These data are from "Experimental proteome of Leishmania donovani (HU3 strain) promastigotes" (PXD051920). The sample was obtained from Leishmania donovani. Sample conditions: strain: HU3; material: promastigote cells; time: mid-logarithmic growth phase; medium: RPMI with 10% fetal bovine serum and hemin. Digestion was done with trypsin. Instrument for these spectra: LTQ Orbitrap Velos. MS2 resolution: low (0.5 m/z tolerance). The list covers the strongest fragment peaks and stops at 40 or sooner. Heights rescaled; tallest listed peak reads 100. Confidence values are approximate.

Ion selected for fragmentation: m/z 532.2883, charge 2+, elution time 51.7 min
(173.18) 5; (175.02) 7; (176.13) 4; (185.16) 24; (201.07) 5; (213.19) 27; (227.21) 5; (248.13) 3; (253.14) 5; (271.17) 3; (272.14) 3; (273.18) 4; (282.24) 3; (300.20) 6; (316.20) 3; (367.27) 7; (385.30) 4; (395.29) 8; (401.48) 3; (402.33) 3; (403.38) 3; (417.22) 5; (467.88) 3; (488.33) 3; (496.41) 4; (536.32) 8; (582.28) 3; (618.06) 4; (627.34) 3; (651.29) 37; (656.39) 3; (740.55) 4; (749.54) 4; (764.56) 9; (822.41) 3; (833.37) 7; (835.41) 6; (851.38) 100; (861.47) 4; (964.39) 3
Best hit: VLSLDSSNTK (0.99)
Modified residues: none; Molecular formula: C44H78N12O18; Cleavages seen: 5 of 9; Measured neutral mass: 1062.562 Da
Peak annotations: [(248.13, "y2"), (536.32, "y5"), (651.29, "y6"), (764.56, "y7"), (851.38, "y8"), (213.19, "b2"), (300.20, "b3"), (833.37, "y8-H2O"), (282.24, "b3-H2O"), (395.29, "b4-H2O"), (185.16, "a2"), (385.30, "a4")]